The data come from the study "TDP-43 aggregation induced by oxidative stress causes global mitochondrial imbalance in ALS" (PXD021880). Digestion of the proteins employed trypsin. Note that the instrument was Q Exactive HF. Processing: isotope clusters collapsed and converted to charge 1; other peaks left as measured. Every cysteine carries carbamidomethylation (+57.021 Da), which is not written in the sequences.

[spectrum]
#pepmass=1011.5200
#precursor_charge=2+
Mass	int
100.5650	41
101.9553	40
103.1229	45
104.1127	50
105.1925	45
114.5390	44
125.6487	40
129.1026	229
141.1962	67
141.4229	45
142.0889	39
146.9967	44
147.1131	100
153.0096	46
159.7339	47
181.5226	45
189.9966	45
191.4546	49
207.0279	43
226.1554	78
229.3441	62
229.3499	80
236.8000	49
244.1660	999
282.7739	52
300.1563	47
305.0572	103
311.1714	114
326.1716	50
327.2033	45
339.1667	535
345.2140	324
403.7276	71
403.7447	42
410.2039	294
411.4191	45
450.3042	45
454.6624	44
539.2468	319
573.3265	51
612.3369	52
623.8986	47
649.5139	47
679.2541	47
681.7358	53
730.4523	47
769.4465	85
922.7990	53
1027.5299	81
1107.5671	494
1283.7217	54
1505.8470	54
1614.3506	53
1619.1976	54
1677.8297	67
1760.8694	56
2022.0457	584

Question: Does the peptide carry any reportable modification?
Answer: Yes, it has cyclisation to pyroglutamate on the N-terminus.

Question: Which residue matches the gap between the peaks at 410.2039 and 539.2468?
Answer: The peaks are 129.0429 apart, matching glutamate (E) with residue mass 129.0426.

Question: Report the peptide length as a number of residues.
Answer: Number of residues: 18.

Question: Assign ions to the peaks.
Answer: 129.1026 [y_1-H2O] | 147.1131 [y_1] | 226.1554 [y_2-H2O] | 244.1660 [y_2] | 300.1563 [internal VAE] | 311.1714 [a_3] | 326.1716 [internal EPV] | 327.2033 [y_3-H2O] | 339.1667 [b_3] | 345.2140 [y_3] | 410.2039 [b_4] | 539.2468 [b_5] | 573.3265 [y_5] | 769.4465 [y_7] | 1027.5299 [y_9] | 1283.7217 [y_11] | 1677.8297 [b_15] | 1760.8694 [b_16-H2O] | 2022.0457 [prec]

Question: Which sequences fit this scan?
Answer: (pyro)-QQVAEAEKKEEPVEVTPK
Est. probability: 99%

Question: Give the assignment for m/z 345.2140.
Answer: Identity of m/z 345.2140: y_3 - the last 3 residues (TPK), charge 1+.

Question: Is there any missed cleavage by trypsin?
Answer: The missed-cleavage count is 2, with no cut after K8 and K9.

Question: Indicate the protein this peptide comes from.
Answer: Surfeit locus protein 6 (Surf6, P70279), residues 164 to 181.

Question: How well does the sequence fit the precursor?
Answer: From the calculated m/z, 1011.5231, an error of -3.1 ppm follows.